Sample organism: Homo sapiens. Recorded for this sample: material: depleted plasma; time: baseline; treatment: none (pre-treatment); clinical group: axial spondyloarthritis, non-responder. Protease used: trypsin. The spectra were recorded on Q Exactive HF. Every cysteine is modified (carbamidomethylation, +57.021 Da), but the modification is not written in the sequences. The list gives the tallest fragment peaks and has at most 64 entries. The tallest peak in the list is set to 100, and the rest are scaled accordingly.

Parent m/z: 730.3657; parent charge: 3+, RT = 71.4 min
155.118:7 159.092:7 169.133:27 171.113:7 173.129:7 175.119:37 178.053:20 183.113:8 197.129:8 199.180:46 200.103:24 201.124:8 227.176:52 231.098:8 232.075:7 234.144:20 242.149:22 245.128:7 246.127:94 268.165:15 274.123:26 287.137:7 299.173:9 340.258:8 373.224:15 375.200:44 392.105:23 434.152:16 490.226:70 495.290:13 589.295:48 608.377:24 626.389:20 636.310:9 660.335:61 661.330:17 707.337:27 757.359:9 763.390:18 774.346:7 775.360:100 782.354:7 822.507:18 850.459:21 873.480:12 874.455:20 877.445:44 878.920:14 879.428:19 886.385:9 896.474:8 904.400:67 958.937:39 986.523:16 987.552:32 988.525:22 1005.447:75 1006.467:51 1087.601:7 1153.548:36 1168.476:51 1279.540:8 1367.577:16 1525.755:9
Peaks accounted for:
175.119: y1 +R
375.200: y3 +AE
490.226: y4 +D
589.295: y5 +V
660.335: y6 +A
775.360: y7 +D
904.400: y8 +E
1005.447: y9 +T
1168.476: y10 +M[Dioxidation]
1367.577: y12 +AQ
782.354: y14++ +PV
227.176: b2 +IL
340.258: b3 +L
626.389: b6 +QGT
822.507: b8 +PV
287.137: y2-NH3
757.359: y7-H2O
886.385: y8-H2O
608.377: b6-H2O
199.180: a2
169.133: int PV-CO
171.113: int VA
197.129: int PV
200.103: int AQ
231.098: int TE
242.149: int LQ
268.165: int PVA
299.173: int LQG
Peptide candidates:
1. ILLQGTPVAQM[Dioxidation]TEDAVDAER, highly likely, 90%
PTMs: dioxidation on M11
Chemical formula: C91H153N25O35S
Theoretical neutral mass: 2188.0682 Da
Precursor error: +3.2 ppm
Intensity explained: 56%
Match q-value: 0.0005
Protein match: Complement C3 (C3, P01024)
Protein positions: 980-999